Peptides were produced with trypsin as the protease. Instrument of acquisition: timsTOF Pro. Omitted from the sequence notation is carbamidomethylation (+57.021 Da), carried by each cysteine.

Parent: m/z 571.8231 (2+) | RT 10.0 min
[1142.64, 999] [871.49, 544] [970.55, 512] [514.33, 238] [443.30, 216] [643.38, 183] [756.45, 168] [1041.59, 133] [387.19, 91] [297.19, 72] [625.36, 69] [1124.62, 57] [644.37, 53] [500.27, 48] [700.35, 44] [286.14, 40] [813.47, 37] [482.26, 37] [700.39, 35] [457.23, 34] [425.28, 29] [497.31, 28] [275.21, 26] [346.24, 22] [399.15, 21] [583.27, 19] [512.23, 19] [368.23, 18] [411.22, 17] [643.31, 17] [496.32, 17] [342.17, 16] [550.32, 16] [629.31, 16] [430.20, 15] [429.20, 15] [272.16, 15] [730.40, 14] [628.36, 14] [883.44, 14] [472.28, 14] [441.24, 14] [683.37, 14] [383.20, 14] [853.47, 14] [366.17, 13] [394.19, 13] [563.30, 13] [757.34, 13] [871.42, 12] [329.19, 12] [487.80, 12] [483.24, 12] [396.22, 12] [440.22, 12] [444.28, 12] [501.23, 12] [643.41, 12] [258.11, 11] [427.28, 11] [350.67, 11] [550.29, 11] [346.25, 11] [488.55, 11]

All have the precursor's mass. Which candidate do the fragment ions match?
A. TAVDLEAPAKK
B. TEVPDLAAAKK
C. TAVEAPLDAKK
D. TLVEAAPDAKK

Candidate A, TAVDLEAPAKK. How many b and y ions match? 14 for A, 4 for B, 6 for C and 4 for D.

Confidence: almost certain, 99%
Annotated peaks: precursor at 1142.64, y8 at 871.49, y9 at 970.55, y5 at 514.33, y4 at 443.30, y6 at 643.38, y7 at 756.45, y10 at 1041.59, b4 at 387.19, int PAK at 297.19, y6-H2O at 625.36, b5 at 500.27, b7 at 700.35, int AVD at 286.14, b5-H2O at 482.26, int VDLE at 457.23, y4-H2O at 425.28, y5-NH3 at 497.31, y2 at 275.21, y3 at 346.24, int LEAP at 411.22, b6 at 629.31, int DLEA at 429.20, b3 at 272.16, a5 at 472.28, y8-H2O at 853.47